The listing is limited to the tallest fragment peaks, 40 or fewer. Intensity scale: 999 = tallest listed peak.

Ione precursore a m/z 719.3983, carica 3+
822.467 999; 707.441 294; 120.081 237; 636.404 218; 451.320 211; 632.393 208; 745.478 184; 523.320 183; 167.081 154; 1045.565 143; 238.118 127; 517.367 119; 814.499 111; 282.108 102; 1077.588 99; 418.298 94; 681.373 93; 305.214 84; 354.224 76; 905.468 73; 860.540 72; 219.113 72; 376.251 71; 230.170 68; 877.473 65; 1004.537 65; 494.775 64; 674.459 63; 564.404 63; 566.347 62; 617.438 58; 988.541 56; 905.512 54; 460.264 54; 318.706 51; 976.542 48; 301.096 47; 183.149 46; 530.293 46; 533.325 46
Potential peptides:
  (+304.21)-LVDLC(+57.02)ASVAELDDK(+304.21) - 0.99
PTMs: a TMTpro tag on the N-terminus, carbamidomethylation on C5 and a TMTpro tag on K14 | Monoisotopic mass: 2155.1692 Da | Mass error: +1.8 ppm | Explained intensity: 26% | Bonds covered: 9 of 13 | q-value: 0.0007 | From protein: Nuclear pore complex protein Nup93 (Nup93, Q8BJ71) | Protein positions: 205-218 | Species: Mus musculus | Specificity: one end was not made by the enzyme
Ions assigned: 451.320: y1, 566.347: y2, 681.373: y3, 418.298: b1, 517.367: b2, 632.393: b3, 745.478: b4, 905.512: b5, 976.542: b6, 1045.565: b7-18, 305.214: intact tag

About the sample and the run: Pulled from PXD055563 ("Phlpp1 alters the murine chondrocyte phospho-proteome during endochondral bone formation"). Sample origin: Mus musculus. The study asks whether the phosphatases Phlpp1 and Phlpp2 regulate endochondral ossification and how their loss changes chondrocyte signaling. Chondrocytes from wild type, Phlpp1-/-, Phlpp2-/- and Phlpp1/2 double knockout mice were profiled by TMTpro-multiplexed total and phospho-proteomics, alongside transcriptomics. Recorded for this sample: material: chondrocytes; extract: total protein (unenriched); fraction: 04. For digestion, trypsin was used. Source instrument: Orbitrap Fusion Lumos.